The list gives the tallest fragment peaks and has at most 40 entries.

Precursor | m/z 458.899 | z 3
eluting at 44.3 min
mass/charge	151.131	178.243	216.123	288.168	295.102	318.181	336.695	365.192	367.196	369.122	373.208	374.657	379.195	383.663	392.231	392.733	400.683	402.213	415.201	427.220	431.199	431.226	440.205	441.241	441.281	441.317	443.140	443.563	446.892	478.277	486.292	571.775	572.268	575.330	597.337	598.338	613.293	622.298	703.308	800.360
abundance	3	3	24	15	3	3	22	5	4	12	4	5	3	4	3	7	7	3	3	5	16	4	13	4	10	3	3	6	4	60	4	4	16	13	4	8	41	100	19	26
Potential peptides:
  NHILPPMDHSTI (confident)
Elemental formula: C60H95N17O18S; Monoisotopic mass: 1373.6762 Da; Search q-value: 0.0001; Source protein: Calponin-2 (CNN2, Q99439); Location: 195-206; Protein's organism: Homo sapiens; Precursor neutral mass: 1373.675 Da; Order taken from the database: N1-I3, D8-S10
Interpreted peaks: y5 572.268, y6 703.308, y7 800.360, y7^2+ 400.683, b3 365.192, b4 478.277, b5 575.330, b5^2+ 288.168, b6^2+ 336.695, b7^2+ 402.213, b10^2+ 571.775, b11^2+ 622.298, y8-18^2+ 440.205, b11-18^2+ 613.293

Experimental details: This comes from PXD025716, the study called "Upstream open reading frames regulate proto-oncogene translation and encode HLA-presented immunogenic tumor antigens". Sample organism: Homo sapiens. Sample conditions: material: CD34-enriched hematopoietic progenitor cells from mobilized blood; clinical group: benign (no hematological malignancy); extract: HLA class I peptides (W6/32 immunoaffinity); method: nano-LC-MS/MS, Orbitrap Fusion Lumos, CID, positive. Take into account that no protease digestion was applied to these peptides. Fragmentation method: CID.